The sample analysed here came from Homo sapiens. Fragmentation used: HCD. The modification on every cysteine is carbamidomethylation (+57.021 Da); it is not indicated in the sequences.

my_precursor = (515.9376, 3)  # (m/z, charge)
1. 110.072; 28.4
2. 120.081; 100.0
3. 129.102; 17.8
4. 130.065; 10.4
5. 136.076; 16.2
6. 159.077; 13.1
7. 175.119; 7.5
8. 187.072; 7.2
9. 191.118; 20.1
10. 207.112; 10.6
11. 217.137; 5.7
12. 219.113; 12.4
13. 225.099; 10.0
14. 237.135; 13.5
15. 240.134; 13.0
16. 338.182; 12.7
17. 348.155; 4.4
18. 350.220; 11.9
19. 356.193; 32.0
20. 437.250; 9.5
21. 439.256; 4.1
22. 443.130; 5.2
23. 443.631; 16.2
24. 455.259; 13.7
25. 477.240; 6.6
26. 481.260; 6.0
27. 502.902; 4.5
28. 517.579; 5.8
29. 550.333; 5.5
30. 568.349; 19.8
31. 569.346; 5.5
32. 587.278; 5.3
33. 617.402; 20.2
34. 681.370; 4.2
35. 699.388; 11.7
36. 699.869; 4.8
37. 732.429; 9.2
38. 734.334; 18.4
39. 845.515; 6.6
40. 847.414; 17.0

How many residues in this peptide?
Residues: 13.

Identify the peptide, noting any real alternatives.
FAEKEELMLVHSL
How sure: 99%
Other candidates: none in contention

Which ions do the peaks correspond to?
110.07 imm(H) | 120.08 imm(F) | 191.12 a2 | 219.11 b2 | 225.10 internal-HS | 237.14 internal-VH | 338.18 y3-H2O | 348.16 b3 | 350.22 internal-LVH | 356.19 y3 | 437.25 y4-H2O | 455.26 y4 | 481.26 internal-MLVH | 550.33 y5-H2O | 568.35 y5 | 587.28 b5-H2O | 681.37 y6-H2O | 699.39 y6 | 699.87 y12++ | 734.33 b6 | 847.41 b7